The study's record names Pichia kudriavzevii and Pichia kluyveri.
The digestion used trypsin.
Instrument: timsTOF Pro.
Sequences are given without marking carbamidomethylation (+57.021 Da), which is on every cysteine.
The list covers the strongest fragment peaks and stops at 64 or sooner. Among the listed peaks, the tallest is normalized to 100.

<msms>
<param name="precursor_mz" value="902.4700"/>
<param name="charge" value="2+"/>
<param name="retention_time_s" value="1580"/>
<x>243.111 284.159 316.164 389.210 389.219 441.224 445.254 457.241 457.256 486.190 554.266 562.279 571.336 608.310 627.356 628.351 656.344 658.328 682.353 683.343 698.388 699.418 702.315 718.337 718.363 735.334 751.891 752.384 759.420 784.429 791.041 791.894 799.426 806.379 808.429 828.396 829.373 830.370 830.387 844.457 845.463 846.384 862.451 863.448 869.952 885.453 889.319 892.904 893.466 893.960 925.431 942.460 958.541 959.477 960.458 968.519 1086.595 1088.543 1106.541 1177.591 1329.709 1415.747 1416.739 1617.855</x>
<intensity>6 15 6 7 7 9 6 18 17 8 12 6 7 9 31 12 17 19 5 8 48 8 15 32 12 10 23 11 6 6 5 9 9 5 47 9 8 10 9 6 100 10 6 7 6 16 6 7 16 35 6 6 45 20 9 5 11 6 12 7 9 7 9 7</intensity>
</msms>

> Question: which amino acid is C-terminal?
K = lysine.

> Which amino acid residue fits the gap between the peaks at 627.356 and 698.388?
The spacing comes out at 71.032. That corresponds to alanine (A), residue mass 71.037.

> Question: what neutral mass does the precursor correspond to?
It is 1802.925 Da, since (m/z − 1.00728) × 2 gives that value.

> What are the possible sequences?
STLSSNQQIFAGLFYK
Match confidence: very high, 99%

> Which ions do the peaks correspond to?
internal NQ	243.111
b3-18	284.159
b4	389.210
internal QIF	389.219
y3	457.241
y5	627.356
y11-17(2+)	656.344
y6	698.388
b7	718.337
y13(2+)	751.891
y14-18(2+)	799.426
y14(2+)	808.429
b8-18	828.396
b8-17	829.373
y7	845.463
b8	846.384
precursor-18(2+)	893.466
precursor-17(2+)	893.960
b9-17	942.460
y8	958.541
b9	959.477
y9	1086.595
b10-18	1088.543
b10	1106.541
b11	1177.591
y12	1415.747
y12 iso1	1416.739

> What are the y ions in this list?
y3, y5, y6, y7, y8, y9, y12, y13 and y14.

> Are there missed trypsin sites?
No missed sites.

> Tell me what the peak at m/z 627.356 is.
The m/z 627.356 peak is y5, meaning the last 5 residues (GLFYK), charge 1+.

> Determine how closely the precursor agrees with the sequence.
Calculation gives m/z 902.4674, hence an error of +2.9 ppm.